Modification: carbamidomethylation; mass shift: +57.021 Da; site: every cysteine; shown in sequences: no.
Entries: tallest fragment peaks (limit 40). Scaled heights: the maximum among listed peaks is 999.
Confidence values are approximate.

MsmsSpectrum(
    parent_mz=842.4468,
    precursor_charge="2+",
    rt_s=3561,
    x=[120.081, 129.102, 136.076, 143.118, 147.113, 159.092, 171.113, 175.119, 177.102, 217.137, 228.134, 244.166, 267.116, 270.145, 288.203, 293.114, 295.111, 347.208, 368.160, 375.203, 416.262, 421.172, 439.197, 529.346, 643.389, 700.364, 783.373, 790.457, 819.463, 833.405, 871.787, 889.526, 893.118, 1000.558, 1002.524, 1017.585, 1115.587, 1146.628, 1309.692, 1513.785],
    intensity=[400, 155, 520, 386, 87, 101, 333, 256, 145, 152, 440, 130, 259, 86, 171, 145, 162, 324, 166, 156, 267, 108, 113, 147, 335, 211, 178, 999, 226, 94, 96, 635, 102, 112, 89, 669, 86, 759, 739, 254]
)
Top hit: AVGFYEQVFNIQLR
Posterior probability: 99%
Next best: none
Molecular formula: C79H118N20O21
Calculated monoisotopic mass: 1682.8780 Da
Error: +0.6 ppm
Cleavages seen: 12 of 13
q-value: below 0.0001
Assignments: 120.081 is immonium F, 136.076 is immonium Y, 143.118 is a2, 171.113 is b2, 175.119 is y1, 228.134 is b3, 288.203 is y2, 293.114 is int. YE, 347.208 is a4, 368.160 is int. GFY, 375.203 is b4, 416.262 is y3, 421.172 is int. YEQ, 529.346 is y4, 643.389 is y5, 790.457 is y6, 889.526 is y7, 1000.558 is y8-NH3, 1017.585 is y8, 1146.628 is y9, 1309.692 is y10, 1513.785 is y12

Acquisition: Species: Cupriavidus necator H16. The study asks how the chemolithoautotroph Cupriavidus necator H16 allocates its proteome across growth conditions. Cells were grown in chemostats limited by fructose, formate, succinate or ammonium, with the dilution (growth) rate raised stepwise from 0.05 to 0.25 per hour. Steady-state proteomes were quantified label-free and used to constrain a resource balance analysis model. Sample details: strain: H16 (DSM 428); genome: GCA_000009285.2; material: whole cells; setting: chemostat steady state; medium: minimal medium, ammonium limitation (fructose carbon source); dilution rate: 0.20 per hour. Enzyme: trypsin. These are HCD spectra acquired on Q Exactive HF.